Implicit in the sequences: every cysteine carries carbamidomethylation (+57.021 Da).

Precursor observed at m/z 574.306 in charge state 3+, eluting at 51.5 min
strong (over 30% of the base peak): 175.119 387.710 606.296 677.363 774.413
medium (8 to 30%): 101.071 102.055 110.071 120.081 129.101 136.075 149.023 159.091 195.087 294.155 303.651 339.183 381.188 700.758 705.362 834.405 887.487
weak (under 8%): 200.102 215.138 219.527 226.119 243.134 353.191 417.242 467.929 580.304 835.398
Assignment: GHVSPQVELPPYLER (confidence 99%)
Mods: none
Elemental formula: C78H121N21O23
Share of listed intensity explained: 85%
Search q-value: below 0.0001
Protein: WD and tetratricopeptide repeats protein 1 (WDTC1, Q8N5D0)
Taxon: Homo sapiens
Peak identities: {"774.413": "y6", "677.363": "y5", "606.296": "b6", "175.119": "y1", "387.710": "y6²⁺", "136.075": "imm Y", "381.188": "b4", "834.405": "b8", "102.055": "imm E", "303.651": "b6²⁺", "195.087": "b2", "887.487": "y7", "101.071": "imm Q", "294.155": "b3", "705.362": "b7", "110.071": "imm H", "339.183": "y5²⁺", "580.304": "y4", "226.119": "int. PQ", "353.191": "b7²⁺", "215.138": "int. EL-CO", "417.242": "y3", "243.134": "int. EL"}

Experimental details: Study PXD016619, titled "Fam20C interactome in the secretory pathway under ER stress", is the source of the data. Taxon: Homo sapiens. The sample: strain: HepG2; material: cells; genotype: FLAG-tagged Fam20C overexpression; extract: anti-FLAG immunoprecipitation, in-gel digest. The peptides result from digestion with trypsin. Instrument used: Q Exactive. Fragmentation used: HCD.